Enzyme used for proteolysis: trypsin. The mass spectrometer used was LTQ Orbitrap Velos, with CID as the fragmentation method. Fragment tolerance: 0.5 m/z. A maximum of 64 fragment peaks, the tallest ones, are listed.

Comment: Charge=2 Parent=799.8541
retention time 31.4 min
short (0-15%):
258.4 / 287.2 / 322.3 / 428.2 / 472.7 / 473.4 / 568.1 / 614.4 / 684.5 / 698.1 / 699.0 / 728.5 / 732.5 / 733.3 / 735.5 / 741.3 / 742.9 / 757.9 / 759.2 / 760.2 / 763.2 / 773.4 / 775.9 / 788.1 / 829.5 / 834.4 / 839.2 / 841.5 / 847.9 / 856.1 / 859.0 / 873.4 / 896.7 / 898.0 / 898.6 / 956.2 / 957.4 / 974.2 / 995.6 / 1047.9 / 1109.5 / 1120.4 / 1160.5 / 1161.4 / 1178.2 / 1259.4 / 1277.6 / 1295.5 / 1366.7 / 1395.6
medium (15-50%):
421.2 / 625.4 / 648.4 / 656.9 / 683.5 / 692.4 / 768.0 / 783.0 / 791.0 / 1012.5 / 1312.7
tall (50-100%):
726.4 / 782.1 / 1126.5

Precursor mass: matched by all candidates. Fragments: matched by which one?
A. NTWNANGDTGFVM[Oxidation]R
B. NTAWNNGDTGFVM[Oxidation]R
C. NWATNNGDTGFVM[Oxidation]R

NTAWNNGDTGFVM[Oxidation]R, choice B.

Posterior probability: 99%
Identified fragments: 322.3 y2, 421.2 y3, 625.4 y5, 726.4 y6, 841.5 y7, 898.6 y8, 1012.5 y9, 1126.5 y10, 1312.7 y11, 656.9 y11(2+), 692.4 y12(2+), 742.9 y13(2+), 287.2 b3, 873.4 b8, 1277.6 b12, 1109.5 y10-NH3, 1295.5 y11-NH3, 741.3 b7-NH3, 957.4 b9-NH3, 1160.5 b11-H2O, 683.5 y12-H2O(2+) or b6-H2O, 791.0 p-H2O(2+)